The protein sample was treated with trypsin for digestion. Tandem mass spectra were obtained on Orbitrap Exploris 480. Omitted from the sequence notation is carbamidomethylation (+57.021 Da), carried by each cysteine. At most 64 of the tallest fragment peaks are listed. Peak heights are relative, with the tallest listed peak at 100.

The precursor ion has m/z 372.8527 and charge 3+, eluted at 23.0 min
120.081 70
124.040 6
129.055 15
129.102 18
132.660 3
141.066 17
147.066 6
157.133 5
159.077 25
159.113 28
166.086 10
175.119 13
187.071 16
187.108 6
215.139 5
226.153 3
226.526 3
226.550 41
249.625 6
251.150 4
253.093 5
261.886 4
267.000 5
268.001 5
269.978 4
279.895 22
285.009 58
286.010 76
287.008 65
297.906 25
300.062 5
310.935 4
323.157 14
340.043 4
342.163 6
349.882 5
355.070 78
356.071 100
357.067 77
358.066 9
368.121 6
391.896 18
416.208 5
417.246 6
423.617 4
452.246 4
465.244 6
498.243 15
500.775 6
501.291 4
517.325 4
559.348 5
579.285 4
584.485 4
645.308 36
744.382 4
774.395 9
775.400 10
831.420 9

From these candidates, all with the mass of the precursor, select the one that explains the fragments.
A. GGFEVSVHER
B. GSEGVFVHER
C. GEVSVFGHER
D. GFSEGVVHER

Answer: C
Tally of matched b and y ions: 1 for A, 1 for B, 9 for C and 1 for D.

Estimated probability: 99%
Labelled peaks:
y(1)	175.119
y(4)	498.243
y(4)^2	249.625
y(5)	645.308
y(5)^2	323.157
y(6)	744.382
y(7)	831.420
y(7)^2	416.208
b(2)	187.071
a(2)	159.077
F immonium	120.081